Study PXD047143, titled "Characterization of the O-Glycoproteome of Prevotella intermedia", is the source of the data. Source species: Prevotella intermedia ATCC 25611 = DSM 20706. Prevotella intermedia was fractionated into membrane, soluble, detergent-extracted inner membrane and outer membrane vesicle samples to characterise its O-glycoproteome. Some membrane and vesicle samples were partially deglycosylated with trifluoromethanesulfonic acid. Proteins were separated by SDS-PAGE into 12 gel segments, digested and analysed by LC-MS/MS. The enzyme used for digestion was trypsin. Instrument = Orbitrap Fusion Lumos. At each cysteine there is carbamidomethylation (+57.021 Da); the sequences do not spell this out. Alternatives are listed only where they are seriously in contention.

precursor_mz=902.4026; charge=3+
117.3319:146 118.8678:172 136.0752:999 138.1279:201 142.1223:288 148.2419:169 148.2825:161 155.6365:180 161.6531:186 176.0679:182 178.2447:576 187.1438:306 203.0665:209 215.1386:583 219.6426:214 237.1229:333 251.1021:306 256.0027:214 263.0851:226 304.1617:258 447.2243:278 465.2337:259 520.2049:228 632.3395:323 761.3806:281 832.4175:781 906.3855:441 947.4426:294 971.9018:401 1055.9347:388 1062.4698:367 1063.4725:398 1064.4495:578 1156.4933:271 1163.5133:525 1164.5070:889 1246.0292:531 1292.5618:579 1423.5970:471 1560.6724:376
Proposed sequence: LTYSINAMHNHMETN[+0.9840]DAEITNER
Chance of being right: 0.99
Bonds covered: 16 of 22
Marked peaks: y(2) (304.1617) | y(5) (632.3395) | y(6) (761.3806) | y(7) (832.4175) | y(8) (947.4426) | y(9) (1062.4698) | y(10) (1163.5133) | y(11) (1292.5618) | y(12) (1423.5970) | y(13) (1560.6724) | y(15)^2 (906.3855) | y(16)^2 (971.9018) | y(18)^2 (1064.4495) | y(20)^2 (1164.5070) | y(21)^2 (1246.0292) | b(2) (215.1386) | b(4) (465.2337) | y(18)-17^2 (1055.9347) | b(4)-18 (447.2243) | a(2) (187.1438) | internal YS (251.1021) | internal MHNH (520.2049) | imm. Y (136.0752) | y(9) iso1 (1063.4725)